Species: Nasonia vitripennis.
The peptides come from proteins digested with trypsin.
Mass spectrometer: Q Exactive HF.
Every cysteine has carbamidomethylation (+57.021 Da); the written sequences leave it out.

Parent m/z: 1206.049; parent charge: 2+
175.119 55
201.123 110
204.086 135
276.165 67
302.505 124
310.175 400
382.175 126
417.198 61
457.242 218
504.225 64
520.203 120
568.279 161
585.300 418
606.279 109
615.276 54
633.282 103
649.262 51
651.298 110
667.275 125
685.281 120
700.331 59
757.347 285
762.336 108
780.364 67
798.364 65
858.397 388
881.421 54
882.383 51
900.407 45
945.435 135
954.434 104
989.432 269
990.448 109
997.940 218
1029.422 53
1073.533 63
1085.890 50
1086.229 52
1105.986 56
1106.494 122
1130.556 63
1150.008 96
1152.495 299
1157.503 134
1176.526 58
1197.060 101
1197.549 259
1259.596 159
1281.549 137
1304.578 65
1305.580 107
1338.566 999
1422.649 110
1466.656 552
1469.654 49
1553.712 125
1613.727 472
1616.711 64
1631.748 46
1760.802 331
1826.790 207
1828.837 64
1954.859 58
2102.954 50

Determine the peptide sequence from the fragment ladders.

Precursor m/z = 1206.049, charge = 2+, neutral mass = 2410.083 Da.

y series from the C-terminal end, starting value H2O + H+ (19.018):
y2 310.175: +291.157 = maybe K + Y; order not shown
y3 457.242: +147.067 = F
y4 585.300: +128.058 = Q
y5 700.331: +115.031 = D
y6 757.347: +57.016 = G
y7 858.397: +101.050 = T
y8 989.432: +131.035 = M
y9 1152.495: +163.063 = Y
y10 1281.549: +129.054 = E
y11 1338.566: +57.017 = G
y12 1466.656: +128.090 = K
y13 1613.727: +147.071 = F
y14 1760.802: +147.075 = F
From the last y ion to the intact peptide (MH+): 650.29 = residues not identified by this step

Take a proton (1.007) as the start and read the b series from the N-terminus:
b2 201.123: +200.116 = maybe L/I + S, or T + V; order not shown
b4 417.198: +216.075 = maybe D + T, or E + S; order not shown
b5 504.225: +87.027 = S
b6 651.298: +147.073 = F
b7 798.364: +147.066 = F
b8 945.435: +147.071 = F
b9 1073.533: +128.098 = K
b10 1130.556: +57.023 = G
b11 1259.596: +129.040 = E
b12 1422.649: +163.053 = Y
b(n) 1826.790: +404.141 = residues not identified by this step
b(n) 1954.859: +128.069 = Q
Difference between MH+ less water and the last b ion: 438.22 = residues not identified by this step

Together the steps give <200.116><216.075>SFFFKGEYMTGDQF<291.157>, with each open stretch written as its mass.

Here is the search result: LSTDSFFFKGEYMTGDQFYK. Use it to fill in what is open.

200.116: LS, 200.116 by calculation
216.075: TD, 216.075 by calculation
291.157: YK, 291.158 by calculation
Whole peptide: calculated 2410.083 Da, measured 2410.083.

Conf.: 0.99
What each peak is:
1338.566 y11
1466.656 y12
1613.727 y13
585.300 y4
310.175 y2
858.397 y7
1760.802 y14
1152.495 y9
757.347 y6
989.432 y8
1197.549 prec-NH3(2+)
457.242 y3
997.940 y16(2+)
1826.790 b16
568.279 y4-NH3
1259.596 b11
1281.549 y10
945.435 b8
382.175 internal-SFF
1553.712 b13
1106.494 y18(2+)+i
201.123 b2
651.298 b6
1422.649 b12
954.434 y15(2+)
633.282 b6-H2O
1197.060 prec-H2O(2+)
780.364 b7-H2O
798.364 b7
504.225 b5
1073.533 b9
1130.556 b10
417.198 b4
700.331 y5
1954.859 b17
1105.986 y18(2+)